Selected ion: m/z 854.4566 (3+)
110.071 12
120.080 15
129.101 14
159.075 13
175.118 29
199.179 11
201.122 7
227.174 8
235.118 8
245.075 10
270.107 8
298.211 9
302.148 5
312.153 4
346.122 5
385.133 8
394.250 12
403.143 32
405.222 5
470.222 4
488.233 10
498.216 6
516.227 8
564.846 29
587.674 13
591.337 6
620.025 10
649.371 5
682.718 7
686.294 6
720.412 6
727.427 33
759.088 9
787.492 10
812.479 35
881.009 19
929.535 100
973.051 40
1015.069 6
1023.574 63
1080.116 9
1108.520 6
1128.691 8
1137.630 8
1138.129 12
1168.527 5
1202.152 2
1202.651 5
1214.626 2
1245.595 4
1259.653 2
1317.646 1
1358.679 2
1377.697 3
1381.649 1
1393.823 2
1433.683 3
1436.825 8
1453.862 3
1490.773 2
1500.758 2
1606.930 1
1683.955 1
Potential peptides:
  GTEDITSPHGIPLDLLDRVMIIR (0.99)
Mods: none
Monoisotopic mass: 2560.3683 Da
Explained intensity: 80%
Cleavages seen: 12 of 22
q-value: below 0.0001
Protein: RuvB-like 1 (RUVBL1, Q9Y265)
Location: 340-362
Residues whose order the peaks leave open: G1-T2, G10-I11, P12-D14, L15-D17, R18-I22
Assignments: y1 175.118, y6 787.492, y6++ 394.250, y9 1128.691, y9++ 564.846, y12++ 727.427, y14++ 812.479, y15++ 881.009, y16++ 929.535, y17++ 973.051, y18++ 1023.574, y19++ 1080.116, y20++ 1137.630, y21++ 1202.152, b2 159.075, b4 403.143, b5 516.227, b11 1108.520, b14 1433.683, y12-NH3 1436.825, y14-NH3 1606.930, y18-NH3++ 1015.069, b3-H2O 270.107, b4-H2O 385.133, b7-H2O 686.294, a5 488.233, internal LL-CO 199.179, internal LL 227.174, internal PH 235.118, internal ED 245.075, internal TED 346.122, internal PHGI 405.222, imm. H 110.071, y20++ isotope 1138.129, y21++ isotope 1202.651

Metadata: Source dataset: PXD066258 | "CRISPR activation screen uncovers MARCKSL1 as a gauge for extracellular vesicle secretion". The material is from Homo sapiens. Protease for the digest: trypsin. Fragmentation technique: HCD.